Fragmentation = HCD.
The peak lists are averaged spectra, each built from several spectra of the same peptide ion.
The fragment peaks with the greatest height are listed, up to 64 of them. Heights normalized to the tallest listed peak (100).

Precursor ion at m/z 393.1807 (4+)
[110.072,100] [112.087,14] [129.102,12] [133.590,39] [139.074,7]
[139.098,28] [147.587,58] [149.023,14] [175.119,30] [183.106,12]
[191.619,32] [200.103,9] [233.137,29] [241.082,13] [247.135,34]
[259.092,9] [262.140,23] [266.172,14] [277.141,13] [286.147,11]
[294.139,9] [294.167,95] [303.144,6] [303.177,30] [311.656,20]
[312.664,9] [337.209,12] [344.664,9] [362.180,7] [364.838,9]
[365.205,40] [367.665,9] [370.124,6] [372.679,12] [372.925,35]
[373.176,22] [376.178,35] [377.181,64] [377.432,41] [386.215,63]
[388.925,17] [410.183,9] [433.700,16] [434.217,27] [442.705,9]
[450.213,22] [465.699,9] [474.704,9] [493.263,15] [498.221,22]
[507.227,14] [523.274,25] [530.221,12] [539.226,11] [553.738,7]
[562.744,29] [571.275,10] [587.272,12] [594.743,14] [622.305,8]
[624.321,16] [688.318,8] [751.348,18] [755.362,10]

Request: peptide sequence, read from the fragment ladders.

The neutral mass calculated from the precursor m/z 393.1807 and charge 4+ is 1568.694 Da.

Start at 19.018 (water plus a proton) and follow the y series from the C-terminus:
y1 175.119: +156.101 = R
y2 303.177: +128.058 = Q
y3 450.213: +147.036 = M(+15.99)
y4 587.272: +137.059 = H
y5 688.318: +101.046 = T
Whole peptide (MH+) minus the last y ion: 881.38 = a gap, not read here

b series (read from the N-terminus; start 1.007, a proton):
b2 294.167: +293.160 = a gap that could be H + R
b3 365.205: +71.038 = A
b4 493.263: +128.058 = Q
b5 622.305: +129.042 = E
b6 751.348: +129.043 = E

Across the two ladders, b 751.348 to the complement of y 688.318: 131.04 = M

From these steps alone: {293.160}AQEEMTHM(+15.99)QR.

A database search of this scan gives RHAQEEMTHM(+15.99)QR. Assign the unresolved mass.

The gap of 293.160 is RH, calculated 293.160.
Total: 1568.694 Da calculated, 1568.694 Da from the precursor.

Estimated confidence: near certain, 99%
Fragment ions: 175.119 -> y1, 303.177 -> y2, 450.213 -> y3, 587.272 -> y4, 294.139 -> y4++, 688.318 -> y5, 344.664 -> y5++, 410.183 -> y6++, 474.704 -> y7++, 539.226 -> y8++, 294.167 -> b2, 147.587 -> b2++, 365.205 -> b3, 183.106 -> b3++, 493.263 -> b4, 247.135 -> b4++, 622.305 -> b5, 311.656 -> b5++, 751.348 -> b6, 376.178 -> b6++, 386.215 -> y3-CH4SO, 523.274 -> y4-CH4SO, 262.140 -> y4-CH4SO++, 624.321 -> y5-CH4SO, 312.664 -> y5-CH4SO++, 755.362 -> y6-CH4SO, 442.705 -> y7-CH4SO++, 465.699 -> y7-H2O++, 507.227 -> y8-CH4SO++, 530.221 -> y8-H2O++, 594.743 -> y9-NH3++, 277.141 -> b2-NH3, 139.074 -> b2-NH3++, 303.144 -> b5-NH3++, 367.665 -> b6-NH3++, 266.172 -> a2, 337.209 -> a3, 377.181 -> precursor-CH4SO++++, 388.925 -> precursor-NH3++++, 200.103 -> internal AQ, 241.082 -> internal EE-H2O, 259.092 -> internal EE, 110.072 -> immonium H, 112.087 -> immonium R-NH3, 377.432 -> precursor-CH4SO++++ isotope